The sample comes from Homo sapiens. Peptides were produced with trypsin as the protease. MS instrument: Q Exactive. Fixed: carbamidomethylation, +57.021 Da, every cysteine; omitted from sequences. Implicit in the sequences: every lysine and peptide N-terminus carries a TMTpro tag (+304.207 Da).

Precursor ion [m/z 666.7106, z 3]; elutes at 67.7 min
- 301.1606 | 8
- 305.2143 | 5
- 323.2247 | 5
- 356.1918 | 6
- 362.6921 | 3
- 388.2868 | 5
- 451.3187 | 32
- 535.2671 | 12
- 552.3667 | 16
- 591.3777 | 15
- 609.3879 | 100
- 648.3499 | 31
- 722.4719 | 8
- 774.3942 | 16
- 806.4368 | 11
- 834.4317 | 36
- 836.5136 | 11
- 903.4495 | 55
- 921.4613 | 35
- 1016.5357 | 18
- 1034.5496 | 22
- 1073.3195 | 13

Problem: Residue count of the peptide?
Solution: 12 residues.

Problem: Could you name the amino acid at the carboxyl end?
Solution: Lysine, i.e. K.

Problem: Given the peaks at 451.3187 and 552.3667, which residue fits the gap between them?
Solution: The residue mass of threonine (T) is 101.0477, which matches the gap of 101.0480.

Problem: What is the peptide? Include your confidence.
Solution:
1) DDLWSIQNLGTK | 0.99

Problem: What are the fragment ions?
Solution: 305.2143 whole tag, 356.1918 int IQN, 451.3187 y(1), 535.2671 b(2), 552.3667 y(2), 591.3777 y(3)-H2O, 609.3879 y(3), 648.3499 b(3), 722.4719 y(4), 806.4368 a(4), 834.4317 b(4), 836.5136 y(5), 903.4495 b(5)-H2O, 921.4613 b(5), 1016.5357 b(6)-H2O, 1034.5496 b(6)

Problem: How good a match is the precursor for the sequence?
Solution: Error in ppm: +1.0 (calculated m/z 666.7099).